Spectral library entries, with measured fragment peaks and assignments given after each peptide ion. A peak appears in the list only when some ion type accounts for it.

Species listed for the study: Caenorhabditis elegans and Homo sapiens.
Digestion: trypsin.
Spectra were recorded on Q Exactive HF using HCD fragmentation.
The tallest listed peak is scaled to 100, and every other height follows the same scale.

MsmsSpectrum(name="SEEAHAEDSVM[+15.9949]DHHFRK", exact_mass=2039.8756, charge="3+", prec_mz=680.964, m_z=[147.112, 181.108, 189.086, 201.086, 209.103, 217.082, 280.140, 303.213, 346.124, 362.704, 450.280, 526.224, 554.220, 587.341, 625.254, 659.631, 712.339, 724.399, 744.338, 754.292, 839.419, 869.334], intensity=[17, 23, 77, 11, 62, 100, 12, 12, 48, 12, 45, 33, 30, 52, 16, 12, 14, 57, 17, 11, 15, 20], label=["y1", "internal AH-CO", "a2", "internal EA", "internal AH", "b2", "internal AHA", "y2", "b3", "y5++", "y3", "a5", "b5", "y4", "b6", "p-CH4SO+++", "y12-CH4SO++", "y5", "y12++", "b7", "y6", "b8"])
Confidence: 0.99